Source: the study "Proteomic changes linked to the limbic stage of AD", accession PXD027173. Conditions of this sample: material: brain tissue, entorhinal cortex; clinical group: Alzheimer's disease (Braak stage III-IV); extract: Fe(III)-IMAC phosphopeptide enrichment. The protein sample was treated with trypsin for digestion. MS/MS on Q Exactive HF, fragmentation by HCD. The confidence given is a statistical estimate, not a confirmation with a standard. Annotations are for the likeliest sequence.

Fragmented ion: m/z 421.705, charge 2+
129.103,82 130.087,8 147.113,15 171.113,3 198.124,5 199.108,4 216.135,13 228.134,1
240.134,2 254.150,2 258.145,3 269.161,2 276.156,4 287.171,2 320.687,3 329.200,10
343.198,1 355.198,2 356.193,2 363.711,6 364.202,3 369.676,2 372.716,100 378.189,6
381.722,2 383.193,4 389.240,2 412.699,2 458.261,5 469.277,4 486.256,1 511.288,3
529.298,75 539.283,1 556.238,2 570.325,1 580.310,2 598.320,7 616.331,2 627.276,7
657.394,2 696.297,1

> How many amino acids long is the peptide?
Its length is 7 residues.

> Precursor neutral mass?
841.395 Da, calculated as (m/z − 1.00728) × 2.

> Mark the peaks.
* 147.11 = y1
* 276.16 = y2
* 389.24 = y3
* 556.24 = y4
* 627.28 = y5
* 378.19 = y6^2
* 216.14 = b2
* 287.17 = b3
* 696.30 = b6
* 129.10 = y1-H2O
* 130.09 = y1-NH3
* 258.15 = y2-H2O
* 458.26 = y4-H3PO4
* 529.30 = y5-H3PO4
* 657.39 = y6-H3PO4
* 329.20 = y6-H3PO4^2
* 369.68 = y6-NH3^2
* 198.12 = b2-H2O
* 199.11 = b2-NH3
* 269.16 = b3-H2O
* 356.19 = b4-H3PO4
* 469.28 = b5-H3PO4
* 598.32 = b6-H3PO4
* 372.72 = parent-H3PO4^2
* 412.70 = parent-H2O^2

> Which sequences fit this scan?
SKAS[Phospho]LEK - confident

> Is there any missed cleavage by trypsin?
1 altogether: after K2.

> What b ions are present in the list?
b2, b3 and b6.

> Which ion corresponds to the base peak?
That's parent-H3PO4^2 at m/z 372.716, in other words the whole peptide after loss of phosphoric acid.